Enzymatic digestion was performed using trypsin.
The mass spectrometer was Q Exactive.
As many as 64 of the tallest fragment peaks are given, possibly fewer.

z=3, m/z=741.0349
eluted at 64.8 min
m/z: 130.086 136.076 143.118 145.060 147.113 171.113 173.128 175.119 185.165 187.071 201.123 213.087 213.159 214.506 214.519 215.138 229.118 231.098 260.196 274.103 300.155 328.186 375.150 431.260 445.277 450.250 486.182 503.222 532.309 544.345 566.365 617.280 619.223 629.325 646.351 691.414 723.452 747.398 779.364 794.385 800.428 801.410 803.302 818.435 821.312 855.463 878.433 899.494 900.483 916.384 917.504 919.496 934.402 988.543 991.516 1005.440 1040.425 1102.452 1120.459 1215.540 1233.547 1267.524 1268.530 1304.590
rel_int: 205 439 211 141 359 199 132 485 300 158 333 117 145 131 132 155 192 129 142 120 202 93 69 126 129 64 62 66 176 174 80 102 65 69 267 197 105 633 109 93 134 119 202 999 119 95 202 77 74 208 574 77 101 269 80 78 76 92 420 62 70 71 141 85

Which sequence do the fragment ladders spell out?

The precursor appears at m/z 741.0349 with charge 3+; its neutral mass is 2220.083 Da.

The y series goes from the C-terminus, and its starting value is water plus a proton (19.018):
y1 147.113: +128.095 = K
y2 260.196: +113.083 = L/I
y4 445.277: +185.081 = a gap (could be A + N, or G + Q, in either order)
y5 532.309: +87.032 = S
y6 646.351: +114.042 = N
y7 747.398: +101.047 = T
y8 818.435: +71.037 = A
y9 917.504: +99.069 = V
y10 988.543: +71.039 = A
MH+ minus the last y ion: 1232.55 = a gap that this step does not resolve

The b ions, taken from the N-terminus, build up from a proton (1.007):
b2 145.060: +144.053 = a gap (could be G + S, in either order)
b3 274.103: +129.043 = E
b4 375.150: +101.047 = T
b6 619.223: +244.073 = a gap (could be D + E, or M(+15.99) + P, in either order)
b8 821.312: +202.089 = a gap (could be A + M, or C + V, or T + T, in either order)
b9 934.402: +113.090 = L/I
b10 1005.440: +71.038 = A
b11 1120.459: +115.019 = D
b12 1233.547: +113.088 = L/I
b13 1304.590: +71.043 = A

The steps fix <144.053>ET<244.073><202.089>LADLAVATNS<185.081>LK, where a mass stands for residues that they leave open. Each L may be isoleucine.

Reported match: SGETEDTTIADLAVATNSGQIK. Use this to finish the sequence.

144.053: SG, 144.053 by calculation
244.073: ED, 244.070 by calculation
202.089: TT, 202.095 by calculation
185.081: GQ, 185.080 by calculation
Peptide mass: 2220.076 Da (calculated).

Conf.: 95%
Lower-ranked matches: SGETEDTTIADIAVATNSGQIK (confidence 5%)
Peak annotations, assuming the first: 818.44 is y8, 747.40 is y7, 917.50 is y9, 1120.46 is b11, 147.11 is y1, 201.12 is DL-CO internal, 988.54 is y10, 646.35 is y6, 143.12 is AV-CO internal, 916.38 is b9-H2O, 130.09 is y1-NH3, 803.30 is b8-H2O, 300.16 is IAD internal, 171.11 is AV internal, 229.12 is DL internal, 532.31 is y5, 187.07 is GE internal, 215.14 is TI internal, 260.20 is y2, 145.06 is b2, 800.43 is y8-H2O, 231.10 is ET internal, 445.28 is y4, 274.10 is b3, 801.41 is y8-NH3, 821.31 is b8, 213.09 is ET-H2O internal, 934.40 is b9, 1102.45 is b11-H2O, 1304.59 is b13, 1005.44 is b10, 899.49 is y9-H2O, 900.48 is y9-NH3, 1233.55 is b12, 629.33 is y6-NH3, 375.15 is b4, 619.22 is b6, 450.25 is y9-H2O++, 1215.54 is b12-H2O, 486.18 is b5-H2O